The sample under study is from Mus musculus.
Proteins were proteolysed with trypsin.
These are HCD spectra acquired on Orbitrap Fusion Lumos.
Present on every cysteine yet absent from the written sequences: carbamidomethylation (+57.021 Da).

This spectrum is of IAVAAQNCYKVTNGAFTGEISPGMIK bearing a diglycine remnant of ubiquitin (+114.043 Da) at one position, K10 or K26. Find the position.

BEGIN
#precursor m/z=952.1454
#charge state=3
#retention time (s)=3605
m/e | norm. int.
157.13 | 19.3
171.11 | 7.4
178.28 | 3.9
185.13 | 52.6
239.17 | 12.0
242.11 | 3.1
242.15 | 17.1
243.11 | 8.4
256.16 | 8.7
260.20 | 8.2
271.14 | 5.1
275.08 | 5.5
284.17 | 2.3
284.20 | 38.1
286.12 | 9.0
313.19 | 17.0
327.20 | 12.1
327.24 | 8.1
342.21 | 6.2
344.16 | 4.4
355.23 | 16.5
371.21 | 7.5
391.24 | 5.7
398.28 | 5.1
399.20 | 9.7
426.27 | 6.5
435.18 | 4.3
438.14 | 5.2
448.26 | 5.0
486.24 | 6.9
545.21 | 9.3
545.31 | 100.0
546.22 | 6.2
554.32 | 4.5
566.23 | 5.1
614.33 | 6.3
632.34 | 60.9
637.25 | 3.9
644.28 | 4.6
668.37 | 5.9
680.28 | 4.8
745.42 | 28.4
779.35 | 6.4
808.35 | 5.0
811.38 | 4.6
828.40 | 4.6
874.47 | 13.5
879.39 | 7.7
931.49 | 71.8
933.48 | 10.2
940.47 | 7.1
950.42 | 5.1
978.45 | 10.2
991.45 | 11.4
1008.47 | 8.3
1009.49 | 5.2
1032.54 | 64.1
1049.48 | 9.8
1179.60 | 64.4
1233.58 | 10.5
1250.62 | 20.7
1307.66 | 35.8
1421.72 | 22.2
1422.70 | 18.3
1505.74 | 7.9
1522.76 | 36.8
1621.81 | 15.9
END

Putting the modification on K10 matches y5 at 545.31, y9 at 931.49 and y11 at 1179.60; putting it on K26 does not. The modification resides on K10; written in full, IAVAAQNCYK[GG]VTNGAFTGEISPGMIK.

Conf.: 99%
Ion assignments: a2 157.13 | internal-AV 171.11 | b2 185.13 | internal-SPG 242.11 | internal-AVA 242.15 | internal-QN 243.11 | y2 260.20 | internal-AAQ 271.14 | internal-NC 275.08 | b3 284.20 | internal-PGM 286.12 | internal-AVAA 313.19 | internal-K[GG]V 342.21 | internal-TNGA 344.16 | b4 355.23 | y3 391.24 | a5 398.28 | internal-PGMI 399.20 | b5 426.27 | internal-FTGE 435.18 | internal-NCY 438.14 | y4 448.26 | y5 545.31 | b6 554.32 | y6-H2O 614.33 | y6 632.34 | b7 668.37 | internal-NCYK[GG] 680.28 | y7 745.42 | b8-NH3 811.38 | b8 828.40 | y8 874.47 | y9 931.49 | b9 991.45 | y10 1032.54 | y11 1179.60 | b10 1233.58 | y12 1250.62 | y13 1307.66 | y14 1421.72 | y15-NH3 1505.74 | y15 1522.76 | y16 1621.81